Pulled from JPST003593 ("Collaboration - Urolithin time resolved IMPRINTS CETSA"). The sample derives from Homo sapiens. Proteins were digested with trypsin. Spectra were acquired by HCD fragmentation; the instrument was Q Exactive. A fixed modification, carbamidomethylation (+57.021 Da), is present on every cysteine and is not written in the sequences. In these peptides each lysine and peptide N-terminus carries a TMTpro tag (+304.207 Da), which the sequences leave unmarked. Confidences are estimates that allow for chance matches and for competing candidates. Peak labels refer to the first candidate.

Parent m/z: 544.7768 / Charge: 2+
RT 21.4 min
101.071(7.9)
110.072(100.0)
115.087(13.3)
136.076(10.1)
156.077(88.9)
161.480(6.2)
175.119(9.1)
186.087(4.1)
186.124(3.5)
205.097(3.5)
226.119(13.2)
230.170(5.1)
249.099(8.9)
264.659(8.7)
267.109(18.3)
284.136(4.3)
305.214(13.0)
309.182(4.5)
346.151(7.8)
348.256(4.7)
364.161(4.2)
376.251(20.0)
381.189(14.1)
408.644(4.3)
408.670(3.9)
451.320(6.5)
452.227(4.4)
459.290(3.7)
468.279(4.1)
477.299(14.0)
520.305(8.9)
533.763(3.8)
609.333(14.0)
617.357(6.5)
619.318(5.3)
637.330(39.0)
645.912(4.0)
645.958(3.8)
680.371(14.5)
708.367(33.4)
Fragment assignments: 101.07 = immonium Q | 110.07 = immonium H | 156.08 = y1+ | 226.12 = int. PQ | 267.11 = y2-NH3+ | 284.14 = y2+ | 305.21 = cleaved tag | 348.26 = a1+ | 364.16 = y3-NH3+ | 376.25 = b1+ | 381.19 = y3+ | 452.23 = y4+ | 459.29 = b2-H2O+ | 477.30 = b2+ | 609.33 = a3+ | 619.32 = b3-H2O+ | 637.33 = b3+ | 680.37 = a4+ | 708.37 = b4+
Top candidate: ATCAPQH [99%]
Precursor mass error: -1.4 ppm | Bonds covered: 6 of 6 | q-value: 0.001 | Protein match: Filamin-A (FLNA, P21333) | Taxon: Homo sapiens | Observed mass: 1087.539 Da | Peptide ends: one end was not made by the enzyme